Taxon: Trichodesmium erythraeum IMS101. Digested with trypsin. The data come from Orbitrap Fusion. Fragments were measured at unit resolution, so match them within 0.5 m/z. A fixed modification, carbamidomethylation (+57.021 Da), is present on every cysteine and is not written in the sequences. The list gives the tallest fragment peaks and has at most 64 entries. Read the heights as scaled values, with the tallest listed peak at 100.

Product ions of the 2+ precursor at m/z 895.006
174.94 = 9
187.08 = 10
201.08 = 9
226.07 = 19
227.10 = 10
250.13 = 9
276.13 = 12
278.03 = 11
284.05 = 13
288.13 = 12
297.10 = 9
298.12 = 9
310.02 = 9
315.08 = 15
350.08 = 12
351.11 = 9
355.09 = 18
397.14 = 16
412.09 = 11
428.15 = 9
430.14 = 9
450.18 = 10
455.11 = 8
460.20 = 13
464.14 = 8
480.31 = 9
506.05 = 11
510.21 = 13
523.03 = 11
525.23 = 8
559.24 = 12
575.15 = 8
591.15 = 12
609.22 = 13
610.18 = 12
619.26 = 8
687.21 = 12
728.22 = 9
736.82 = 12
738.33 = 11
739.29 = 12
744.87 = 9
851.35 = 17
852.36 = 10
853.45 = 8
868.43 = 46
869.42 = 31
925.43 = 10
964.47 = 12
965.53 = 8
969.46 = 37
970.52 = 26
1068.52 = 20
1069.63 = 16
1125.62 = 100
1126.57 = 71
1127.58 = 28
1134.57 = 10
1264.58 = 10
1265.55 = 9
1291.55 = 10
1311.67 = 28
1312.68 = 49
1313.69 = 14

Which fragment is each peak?
174.94 is y1 +R | 276.13 is y2 +T | 460.20 is y4 +AL | 559.24 is y5 +V | 868.43 is y8 +PVI | 969.46 is y9 +T | 1068.52 is y10 +V | 1125.62 is y11 +G | 1311.67 is y12 +W | 201.08 is b2 +LS | 315.08 is b3 +N | 297.10 is b3-H2O | 298.12 is b3-NH3 | 1312.68 is b12-NH3 | 450.18 is a4 | 869.42 is y8 13C | 970.52 is y9 13C | 1069.63 is y10 13C | 1126.57 is y11 13C | 1313.69 is b12-NH3 13C

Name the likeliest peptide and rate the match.
1. LSNYWGVTPVIVALTR	very high, 99%

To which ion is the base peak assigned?
m/z 1125.62 = y11; the last 11 residues (GVTPVIVALTR), charge 1+.

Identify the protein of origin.
Redoxin (Tery_0234, Q119V2), residues 50 to 65.

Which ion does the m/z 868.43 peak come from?
The ion y8 gives the peak at m/z 868.43; it corresponds to the last 8 residues (PVIVALTR), charge 1+.